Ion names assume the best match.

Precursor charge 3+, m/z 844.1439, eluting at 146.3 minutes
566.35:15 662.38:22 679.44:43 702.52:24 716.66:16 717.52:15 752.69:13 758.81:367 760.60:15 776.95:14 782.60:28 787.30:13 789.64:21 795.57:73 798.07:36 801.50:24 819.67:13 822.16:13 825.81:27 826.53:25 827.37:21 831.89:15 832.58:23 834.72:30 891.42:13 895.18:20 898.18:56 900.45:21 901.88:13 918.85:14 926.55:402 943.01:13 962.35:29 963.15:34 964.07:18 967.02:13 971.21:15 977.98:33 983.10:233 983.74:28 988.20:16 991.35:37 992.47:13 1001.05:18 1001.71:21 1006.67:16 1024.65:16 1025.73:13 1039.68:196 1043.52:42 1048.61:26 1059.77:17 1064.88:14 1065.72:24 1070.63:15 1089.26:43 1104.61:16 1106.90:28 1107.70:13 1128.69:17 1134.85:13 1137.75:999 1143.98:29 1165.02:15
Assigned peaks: 1137.75 y21^2, 926.55 y17^2, 758.81 y21^3, 983.10 y18^2, 1039.68 y19^2, 898.18 y16^2, 679.44 b7, 1089.26 y20^2, 798.07 y14^2, 1106.90 b12, 702.52 y6
Peptide call: AGQPVLLGTVAVETSEYISNLLKK, 90%
Calculated monoisotopic mass: 2529.4054 Da | Precursor mass error: +1.8 ppm | Intensity explained: 69% | Backbone bonds with an ion: 9 of 23 | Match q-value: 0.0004 | Precursor neutral mass: 2529.410 Da

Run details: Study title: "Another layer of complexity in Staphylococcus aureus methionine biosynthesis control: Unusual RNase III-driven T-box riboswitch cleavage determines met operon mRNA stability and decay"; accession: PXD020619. Origin (species): Staphylococcus aureus subsp. aureus str. Newman. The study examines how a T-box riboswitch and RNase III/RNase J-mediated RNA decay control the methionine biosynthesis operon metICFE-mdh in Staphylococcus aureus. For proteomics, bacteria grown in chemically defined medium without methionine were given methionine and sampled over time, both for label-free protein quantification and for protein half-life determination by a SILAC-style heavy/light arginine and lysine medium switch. Peptides were generated by digestion with trypsin. Fragmentation was done with CID. Fragment masses are of low resolution, good to about 0.5 m/z.